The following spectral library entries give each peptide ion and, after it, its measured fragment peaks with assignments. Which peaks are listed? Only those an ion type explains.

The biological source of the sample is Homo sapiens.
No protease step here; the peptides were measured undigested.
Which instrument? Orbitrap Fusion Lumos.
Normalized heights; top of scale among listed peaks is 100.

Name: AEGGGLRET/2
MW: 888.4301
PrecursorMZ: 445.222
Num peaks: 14
102.055 5 y1-H2O
120.066 1 y1
173.093 32 a2
201.087 16 b2
231.098 1 y2-H2O
258.109 1 b3
405.210 5 y3
518.294 3 y4
575.316 6 y5
632.338 12 y6
671.349 2 y7-H2O
689.360 100 y7
800.393 6 y8-H2O
818.403 6 y8
How sure: 99%

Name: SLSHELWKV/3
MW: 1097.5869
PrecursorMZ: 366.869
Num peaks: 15
110.072 10 Imm-H
118.087 5 y1
159.092 20 Imm-W
173.129 100 a2
201.124 6 b2
246.182 21 y2
354.142 45 int(SHE)
380.194 5 int(HEL)
432.262 6 y3
467.226 50 int(LSHE)
566.274 5 int(HELW)
674.390 11 y5
793.436 6 y6-H2O
811.448 22 y6
898.480 27 y7
How sure: 99%

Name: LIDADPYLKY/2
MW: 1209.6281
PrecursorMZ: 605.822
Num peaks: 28
136.076 9 Imm-Y
182.082 6 y1
199.181 54 a2
227.176 13 b2
229.119 2 int(ID)
233.129 2 int(PY-CO)
242.187 4 int(LK)
261.124 5 int(PY)
302.099 2 int(DAD)
310.177 12 y2
342.204 7 b3
374.209 6 int(PYL)
376.152 2 int(DPY)
399.152 2 int(DADP)
415.184 2 int(IDAD)
423.262 5 y3
489.236 3 int(DPYL)
502.304 6 int(PYLK)
528.268 3 b5
586.326 2 y4
683.379 38 y5
788.385 5 b7
798.406 7 y6
869.443 11 y7
901.470 2 b8
966.460 2 y8-H2O
984.470 100 y8
1097.553 17 y9
How sure: 99%